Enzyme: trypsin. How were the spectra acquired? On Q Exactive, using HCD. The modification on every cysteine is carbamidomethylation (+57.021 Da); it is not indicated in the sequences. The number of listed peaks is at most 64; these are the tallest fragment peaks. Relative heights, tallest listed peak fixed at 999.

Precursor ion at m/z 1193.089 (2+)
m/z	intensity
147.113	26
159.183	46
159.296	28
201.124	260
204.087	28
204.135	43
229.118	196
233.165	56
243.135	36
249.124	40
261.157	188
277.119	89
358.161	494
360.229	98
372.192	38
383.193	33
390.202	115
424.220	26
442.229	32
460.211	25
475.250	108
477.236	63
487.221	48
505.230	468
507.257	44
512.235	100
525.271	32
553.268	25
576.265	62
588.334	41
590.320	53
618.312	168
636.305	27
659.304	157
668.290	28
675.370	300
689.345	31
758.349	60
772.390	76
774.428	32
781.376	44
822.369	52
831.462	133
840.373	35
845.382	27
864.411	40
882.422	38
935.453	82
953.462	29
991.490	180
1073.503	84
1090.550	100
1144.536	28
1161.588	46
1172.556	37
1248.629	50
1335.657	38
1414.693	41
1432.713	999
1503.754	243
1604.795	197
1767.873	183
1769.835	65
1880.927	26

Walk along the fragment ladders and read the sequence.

Taking the precursor at m/z 1193.089 with its charge of 2+, we get a neutral mass of 2384.163 Da.

In the y series, reading runs from the C-terminus and begins at water plus a proton (19.018):
y1 147.113: +128.095 = K
y2 204.135: +57.022 = G
y3 261.157: +57.022 = G
y4 360.229: +99.072 = V
y5 475.250: +115.021 = D
y6 588.334: +113.084 = L/I
y7 675.370: +87.036 = S
y8 774.428: +99.058 = V
y9 831.462: +57.034 = G
y10 991.490: +160.028 = C(+57.02)
y11 1090.550: +99.060 = V
y12 1161.588: +71.038 = A
y13 1248.629: +87.041 = S
y14 1335.657: +87.028 = S
y15 1432.713: +97.056 = P
y16 1503.754: +71.041 = A
y17 1604.795: +101.041 = T
y18 1767.873: +163.078 = Y
The gap from the last y ion to the whole peptide (MH+) is 617.30, which corresponds to an unassigned stretch

Starting from a proton (1.007), the b series reads from the N-terminus:
b2 229.118: +228.111 = possibly D + L/I, or E + V, or M + P (order not shown)
b3 358.161: +129.043 = E
b4 505.230: +147.069 = F
b5 618.312: +113.082 = L/I
b6 781.376: +163.064 = Y
b7 882.422: +101.046 = T
b8 953.462: +71.040 = A

Result: [gap 228.111]EFLYTAPSSAVCGVSLDVGGK, incomplete where a mass is shown. Any L could be I.

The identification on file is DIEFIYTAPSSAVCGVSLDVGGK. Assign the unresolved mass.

The gap of 228.111 is DI, calculated 228.111.
The peptide's calculated mass is 2384.157 Da.

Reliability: high
Explained peaks:
- y1, 147.113
- a2, 201.124
- y2, 204.135
- b2, 229.118
- internal IE, 243.135
- internal EF-CO, 249.124
- y3, 261.157
- internal EF, 277.119
- b3, 358.161
- y4, 360.229
- internal IEF-H2O, 372.192
- internal IEF, 390.202
- internal FIY, 424.220
- internal PSSAV, 442.229
- y5, 475.250
- a4, 477.236
- b4-H2O, 487.221
- b4, 505.230
- internal FIYT, 525.271
- internal EFIY, 553.268
- y6, 588.334
- a5, 590.320
- b5, 618.312
- y7, 675.370
- y8, 774.428
- b6, 781.376
- y9, 831.462
- b7-H2O, 864.411
- b7, 882.422
- b8-H2O, 935.453
- b8, 953.462
- y10, 991.490
- y11, 1090.550
- y12, 1161.588
- y13, 1248.629
- y14, 1335.657
- y15-H2O, 1414.693
- y15, 1432.713
- y16, 1503.754
- y17, 1604.795
- y18, 1767.873
- y19, 1880.927